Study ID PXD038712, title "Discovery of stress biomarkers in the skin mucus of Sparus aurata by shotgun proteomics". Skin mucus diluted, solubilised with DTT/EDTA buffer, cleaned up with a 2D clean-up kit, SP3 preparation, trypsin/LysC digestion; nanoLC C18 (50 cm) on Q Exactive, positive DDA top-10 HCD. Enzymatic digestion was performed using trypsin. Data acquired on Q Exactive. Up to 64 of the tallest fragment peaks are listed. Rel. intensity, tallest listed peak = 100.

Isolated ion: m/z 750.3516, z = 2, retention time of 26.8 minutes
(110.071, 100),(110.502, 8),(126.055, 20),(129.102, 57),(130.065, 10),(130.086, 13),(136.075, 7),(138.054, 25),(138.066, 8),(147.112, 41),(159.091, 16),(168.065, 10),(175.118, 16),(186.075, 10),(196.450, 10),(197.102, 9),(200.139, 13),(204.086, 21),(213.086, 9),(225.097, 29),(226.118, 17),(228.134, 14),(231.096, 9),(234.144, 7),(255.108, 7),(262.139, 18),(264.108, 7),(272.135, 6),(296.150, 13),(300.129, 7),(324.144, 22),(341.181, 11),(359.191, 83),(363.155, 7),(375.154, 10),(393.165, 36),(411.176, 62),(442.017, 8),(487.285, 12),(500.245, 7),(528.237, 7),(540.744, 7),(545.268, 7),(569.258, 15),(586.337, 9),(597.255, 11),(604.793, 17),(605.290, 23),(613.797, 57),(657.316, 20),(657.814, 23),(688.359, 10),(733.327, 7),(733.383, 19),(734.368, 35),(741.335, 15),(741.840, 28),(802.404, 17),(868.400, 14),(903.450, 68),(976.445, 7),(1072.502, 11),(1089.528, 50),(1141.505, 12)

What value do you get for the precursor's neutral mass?
Take the m/z, subtract 1.00728, multiply what remains by 2, and you get 1498.689 Da.

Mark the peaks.
147.11 = y1 +K; 262.14 = y2 +D; 359.19 = y3 +P; 487.29 = y4 +K; 688.36 = y6 +SN; 802.40 = y7 +N; 903.45 = y8 +T; 1089.53 = y9 +W; 545.27 = y9^2; 613.80 = y10^2 +H; 657.32 = y11^2 +S; 411.18 = b3 +WSH; 597.26 = b4 +W; 1141.51 = b9; 129.10 = y1-H2O; 130.09 = y1-NH3; 341.18 = y3-H2O; 1072.50 = y9-NH3; 604.79 = y10-H2O^2; 605.29 = y10-NH3^2; 393.17 = b3-H2O; 569.26 = a4; 741.84 = prec-NH3^2; 197.10 = int. SH-CO; 213.09 = int. PD; 225.10 = int. SH; 296.15 = int. HW-CO; 324.14 = int. HW; 110.07 = immonium H; 159.09 = immonium W; 657.81 = y11^2+i

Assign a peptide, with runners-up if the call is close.
WSHWTNSNKPDK
P(correct): 99%

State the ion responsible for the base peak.
Peak m/z 110.071 -> immonium H: the immonium ion of histidine.

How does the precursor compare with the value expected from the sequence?
Calculated m/z 750.3549 implies an error of -4.5 ppm.

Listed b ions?
b3, b4 and b9.